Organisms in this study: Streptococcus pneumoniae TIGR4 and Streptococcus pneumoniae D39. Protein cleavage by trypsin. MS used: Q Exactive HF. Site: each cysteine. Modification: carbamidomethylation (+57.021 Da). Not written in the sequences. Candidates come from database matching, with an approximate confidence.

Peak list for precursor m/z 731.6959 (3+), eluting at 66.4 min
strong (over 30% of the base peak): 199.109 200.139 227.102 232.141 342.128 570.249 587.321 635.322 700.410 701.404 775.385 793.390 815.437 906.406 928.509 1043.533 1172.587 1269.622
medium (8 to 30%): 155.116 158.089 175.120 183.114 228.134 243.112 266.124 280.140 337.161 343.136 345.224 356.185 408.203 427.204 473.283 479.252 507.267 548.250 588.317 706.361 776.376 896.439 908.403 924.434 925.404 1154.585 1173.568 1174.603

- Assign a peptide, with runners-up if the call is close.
  NIAAHQASMPEDLDLNQIGR
How sure: confident, 99%

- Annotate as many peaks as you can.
  815.437 y7, 700.410 y6, 342.128 PED internal, 587.321 y5, 1043.533 y9, 775.385 b8-H2O, 200.139 a2, 793.390 b8, 928.509 y8, 635.322 b6, 1269.622 y11, 1172.587 y10, 227.102 PE internal, 232.141 y2, 199.109 PE-CO internal, 924.434 b9, 473.283 y4, 706.361 b7, 345.224 y3, 228.134 b2, 507.267 b5, 776.376 b8-NH3, 266.124 HQ internal, 896.439 a9, 280.140 AAH internal, 337.161 AHQ internal, 175.120 y1, 1154.585 y10-H2O

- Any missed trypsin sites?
  None present.

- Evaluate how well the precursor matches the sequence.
  Taking 731.6954 as the calculated m/z, the error equals +0.7 ppm.

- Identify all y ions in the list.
  y1, y2, y3, y4, y5, y6, y7, y8, y9, y10 and y11.

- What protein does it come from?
  Protein translocase subunit SecA (secA, Q04J70, Streptococcus pneumoniae), residues 798 to 817.